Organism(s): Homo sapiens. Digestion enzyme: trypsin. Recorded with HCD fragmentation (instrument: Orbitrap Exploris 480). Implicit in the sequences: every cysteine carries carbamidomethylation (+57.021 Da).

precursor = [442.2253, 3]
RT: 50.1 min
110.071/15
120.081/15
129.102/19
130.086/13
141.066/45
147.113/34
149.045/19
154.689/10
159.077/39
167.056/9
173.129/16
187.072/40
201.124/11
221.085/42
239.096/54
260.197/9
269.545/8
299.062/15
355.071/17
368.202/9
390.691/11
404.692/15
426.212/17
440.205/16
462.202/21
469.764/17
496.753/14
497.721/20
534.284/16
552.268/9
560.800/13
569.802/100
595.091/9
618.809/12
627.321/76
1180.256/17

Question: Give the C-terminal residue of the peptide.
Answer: That is lysine (K).

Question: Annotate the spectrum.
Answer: [(147.113, "y1 +K"), (260.197, "y2 +L"), (469.764, "y8 2+"), (534.284, "y9 2+ +E"), (569.802, "y10 2+ +A"), (627.321, "y11 2+ +D"), (187.072, "b2 +AD"), (497.721, "b9 2+"), (129.102, "y1-H2O"), (130.086, "y1-NH3"), (560.800, "y10-H2O 2+"), (618.809, "y11-NH3 2+"), (159.077, "a2"), (110.071, "imm H")]

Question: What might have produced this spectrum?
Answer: ADAEQRGEHALK
Assignment confidence: 99%